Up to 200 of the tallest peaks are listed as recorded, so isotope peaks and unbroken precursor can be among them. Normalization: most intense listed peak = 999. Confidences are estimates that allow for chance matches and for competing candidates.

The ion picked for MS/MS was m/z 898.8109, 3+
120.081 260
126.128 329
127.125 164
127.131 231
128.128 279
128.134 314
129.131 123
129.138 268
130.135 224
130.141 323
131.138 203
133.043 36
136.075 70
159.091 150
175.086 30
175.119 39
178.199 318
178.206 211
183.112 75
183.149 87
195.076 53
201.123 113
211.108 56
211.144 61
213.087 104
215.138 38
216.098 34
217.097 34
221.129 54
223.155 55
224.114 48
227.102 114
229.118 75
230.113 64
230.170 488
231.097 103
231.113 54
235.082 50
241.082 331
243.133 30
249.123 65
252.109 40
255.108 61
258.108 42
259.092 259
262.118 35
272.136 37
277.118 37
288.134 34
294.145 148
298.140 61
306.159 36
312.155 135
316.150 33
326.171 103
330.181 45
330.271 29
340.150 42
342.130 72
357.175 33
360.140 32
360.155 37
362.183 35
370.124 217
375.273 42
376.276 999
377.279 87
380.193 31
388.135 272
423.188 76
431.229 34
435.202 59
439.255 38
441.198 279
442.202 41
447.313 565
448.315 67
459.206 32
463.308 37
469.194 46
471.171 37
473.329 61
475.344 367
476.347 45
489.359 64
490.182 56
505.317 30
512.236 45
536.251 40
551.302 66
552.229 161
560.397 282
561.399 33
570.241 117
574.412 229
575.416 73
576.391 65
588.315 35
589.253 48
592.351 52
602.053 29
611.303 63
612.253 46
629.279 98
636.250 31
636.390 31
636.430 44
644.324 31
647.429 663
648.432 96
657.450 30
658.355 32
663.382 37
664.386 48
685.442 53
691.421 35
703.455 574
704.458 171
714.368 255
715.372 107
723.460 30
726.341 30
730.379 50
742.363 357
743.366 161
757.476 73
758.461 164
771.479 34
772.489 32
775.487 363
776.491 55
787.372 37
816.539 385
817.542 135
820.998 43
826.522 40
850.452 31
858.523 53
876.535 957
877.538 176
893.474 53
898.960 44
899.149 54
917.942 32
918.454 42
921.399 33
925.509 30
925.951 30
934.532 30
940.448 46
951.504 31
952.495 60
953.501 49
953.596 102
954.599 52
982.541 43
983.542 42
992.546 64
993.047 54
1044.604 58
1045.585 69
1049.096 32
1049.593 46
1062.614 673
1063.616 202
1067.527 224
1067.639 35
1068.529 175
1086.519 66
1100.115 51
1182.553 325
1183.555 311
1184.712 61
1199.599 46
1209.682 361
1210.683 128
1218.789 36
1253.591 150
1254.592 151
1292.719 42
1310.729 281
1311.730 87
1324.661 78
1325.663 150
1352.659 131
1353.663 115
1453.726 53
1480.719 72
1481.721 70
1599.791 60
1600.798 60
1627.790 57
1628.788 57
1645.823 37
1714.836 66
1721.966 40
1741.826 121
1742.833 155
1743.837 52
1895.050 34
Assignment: DRWGNIPLDDAVQFNHLEVVK[TMT6plex], 99%
Calculated monoisotopic mass: 2693.4128 Da
Explained intensity: 46%
Bonds covered: 16 of 20
Protein: Glutaminase liver isoform, mitochondrial (Gls2, Q571F8)
Protein positions: 550-570
Organism: Mus musculus
Measured neutral mass: 2693.411 Da
Identified fragments: {"376.276": "y1", "703.455": "y4", "230.170": "cleaved tag", "816.539": "y5", "475.344": "y2", "742.363": "b6", "126.128": "reporter ion", "1182.553": "b10", "130.141": "reporter ion", "128.134": "reporter ion", "1183.555": "b10 13C", "128.128": "reporter ion", "441.198": "internal PLDD", "129.138": "reporter ion", "120.081": "Imm-F", "714.368": "a6", "127.131": "reporter ion", "574.412": "y3", "130.135": "reporter ion", "1067.527": "b9", "131.138": "reporter ion", "1068.529": "b9 13C", "704.458": "y4 13C", "127.125": "reporter ion", "743.366": "b6 13C", "1742.833": "b15 13C", "1254.592": "b11 13C", "1253.591": "b11", "159.091": "Imm-W", "817.542": "y5 13C", "1352.659": "b12", "129.131": "reporter ion", "1741.826": "b15", "1353.663": "b12 13C", "715.372": "a6 13C", "326.171": "internal PLD", "953.596": "y6", "629.279": "b5", "377.279": "y1 13C", "1324.661": "a12", "575.416": "y3 13C", "1480.719": "b13", "1481.721": "b13 13C", "611.303": "internal PLDDAV", "255.108": "b2-NH3", "1600.798": "a14 13C", "952.495": "b8", "1599.791": "a14", "1627.790": "b14", "1628.788": "b14 13C", "685.442": "y4-H2O", "1743.837": "b15 13C2", "954.599": "y6 13C", "953.501": "b8 13C", "612.253": "b5-NH3", "476.347": "y2 13C", "512.236": "internal PLDDA", "442.202": "internal PLDD 13C", "439.255": "internal IPLD", "272.136": "b2", "362.183": "internal HLE-H2O", "1067.639": "y7", "380.193": "internal HLE"}

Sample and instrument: Organism of origin: Mus musculus. Conditions of this sample: run type: fraction series; material: liver; genotype: Hlcs floxed; time: 24 h fasted; tmt mix: eGFP-injected control and iCre-injected Hlcs liver knockout; fraction: 14. The peptides result from digestion with trypsin. MS2 spectra: HCD, acquired on Orbitrap Fusion Lumos.